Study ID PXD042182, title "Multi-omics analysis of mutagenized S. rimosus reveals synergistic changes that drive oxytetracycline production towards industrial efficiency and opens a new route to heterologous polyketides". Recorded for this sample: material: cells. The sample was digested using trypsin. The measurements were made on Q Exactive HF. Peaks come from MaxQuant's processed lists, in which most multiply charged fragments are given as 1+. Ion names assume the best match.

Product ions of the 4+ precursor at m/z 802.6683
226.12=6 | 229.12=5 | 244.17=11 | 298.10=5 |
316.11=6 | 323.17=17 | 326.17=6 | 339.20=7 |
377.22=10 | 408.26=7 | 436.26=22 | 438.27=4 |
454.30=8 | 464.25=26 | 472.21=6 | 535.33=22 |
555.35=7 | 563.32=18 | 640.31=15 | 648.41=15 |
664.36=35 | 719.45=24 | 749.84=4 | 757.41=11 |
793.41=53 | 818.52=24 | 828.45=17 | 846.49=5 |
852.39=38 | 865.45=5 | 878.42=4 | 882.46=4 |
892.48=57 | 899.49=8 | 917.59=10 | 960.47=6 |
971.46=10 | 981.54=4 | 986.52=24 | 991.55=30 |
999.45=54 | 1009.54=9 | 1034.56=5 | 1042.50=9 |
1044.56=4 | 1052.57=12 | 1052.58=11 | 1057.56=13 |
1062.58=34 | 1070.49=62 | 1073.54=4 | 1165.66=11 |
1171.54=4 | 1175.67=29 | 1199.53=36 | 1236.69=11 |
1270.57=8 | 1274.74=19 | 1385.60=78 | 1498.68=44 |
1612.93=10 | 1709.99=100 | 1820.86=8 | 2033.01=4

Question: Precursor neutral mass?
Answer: 3206.644 Da, the result of (m/z minus 1.00728) times 4.

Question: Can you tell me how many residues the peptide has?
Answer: Peptide length = 30 residues.

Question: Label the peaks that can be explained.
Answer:
- 377.22: y3+ +TTR
- 464.25: y4+ +S
- 563.32: y5+ +V
- 664.36: y6+ +T
- 793.41: y7+ +E
- 892.48: y8+ +V
- 991.55: y9+ +V
- 1062.58: y10+ +A
- 1175.67: y11+ +L
- 1274.74: y12+ +V
- 1612.93: y15+ +PQI
- 1709.99: y16+ +P
- 316.11: b3+ +AED
- 472.21: b4+ +R
- 640.31: b6+ +PA
- 852.39: b8+ +PD
- 999.45: b9+ +F
- 1070.49: b10+ +A
- 1199.53: b11+ +E
- 1270.57: b12+ +A
- 1385.60: b13+ +D
- 1498.68: b14+ +L
- 749.84: b14++
- 1820.86: b17+ +PPQ
- 2033.01: b19+ +IV
- 846.49: y16-H2O++
- 298.10: b3-H2O+
- 971.46: a9+
- 1042.50: a10+
- 1171.54: a11+
- 226.12: internal-PQ
- 229.12: internal-DL
- 323.17: internal-PPQ
- 326.17: internal-DLP
- 339.20: internal-PQI
- 436.26: internal-LPPQ
- 438.27: internal-PQIV
- 454.30: internal-QIVL
- 535.33: internal-PPQIV
- 648.41: internal-PPQIVL

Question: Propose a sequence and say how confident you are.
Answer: AEDRPAPDFAEADLPPQIVLAVVETVSTTR [confident, 99%]

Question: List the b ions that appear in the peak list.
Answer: b3, b4, b6, b8, b9, b10, b11, b12, b13, b14, b17 and b19.

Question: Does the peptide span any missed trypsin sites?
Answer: Missed sites: 0.

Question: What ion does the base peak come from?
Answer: The signal at m/z 1709.99 is annotated y16+: the last 16 residues (PPQIVLAVVETVSTTR), charge 1+.

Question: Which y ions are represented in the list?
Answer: y3, y4, y5, y6, y7, y8, y9, y10, y11, y12, y15 and y16.